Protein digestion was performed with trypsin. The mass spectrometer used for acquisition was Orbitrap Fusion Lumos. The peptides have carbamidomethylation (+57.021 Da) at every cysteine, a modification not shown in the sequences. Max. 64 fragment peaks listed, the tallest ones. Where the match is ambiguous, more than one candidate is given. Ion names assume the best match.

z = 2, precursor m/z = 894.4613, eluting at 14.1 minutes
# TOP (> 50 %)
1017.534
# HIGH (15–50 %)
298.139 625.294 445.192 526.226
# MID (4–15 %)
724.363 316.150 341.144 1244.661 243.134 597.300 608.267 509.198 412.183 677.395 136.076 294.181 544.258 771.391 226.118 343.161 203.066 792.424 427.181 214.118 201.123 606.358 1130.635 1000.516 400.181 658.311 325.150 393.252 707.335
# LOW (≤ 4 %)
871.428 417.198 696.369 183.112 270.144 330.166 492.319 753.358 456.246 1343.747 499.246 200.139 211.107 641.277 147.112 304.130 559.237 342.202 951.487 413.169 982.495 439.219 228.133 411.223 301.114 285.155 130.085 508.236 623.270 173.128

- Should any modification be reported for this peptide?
  No.

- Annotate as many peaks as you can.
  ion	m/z
y1 +K	147.112
y2 +F	294.181
y3 +V	393.252
y4 +V	492.319
y5 +N	606.358
y6 +A	677.395
y7 +D	792.424
y9 +PQ	1017.534
y10 +I	1130.635
y11 +N	1244.661
y12 +V	1343.747
b2 +DS	203.066
b3 +L	316.150
b4 +E	445.192
b5 +V	544.258
b6 +N	658.311
b7 +I	771.391
y1-NH3	130.085
y9-NH3	1000.516
b3-H2O	298.139
b4-H2O	427.181
b6-NH3	641.277
a4	417.198
int. SL-CO	173.128
int. SL-H2O	183.112
int. NI-CO	200.139
int. SL	201.123
int. VN	214.118
int. PQ	226.118
int. NI	228.133
int. LE	243.134
int. ANV	285.155
int. DAN	301.114
int. EVN-H2O	325.150
int. SLE	330.166
int. PQD	341.144
int. LEV	342.202
int. EVN	343.161
int. DANV	400.181
int. PQDA	412.183
int. LEVN	456.246
int. PQDAN	526.226
int. PQDANV	625.294

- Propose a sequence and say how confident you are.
  DSLEVNIPQDANVVFK (confidence 0.99)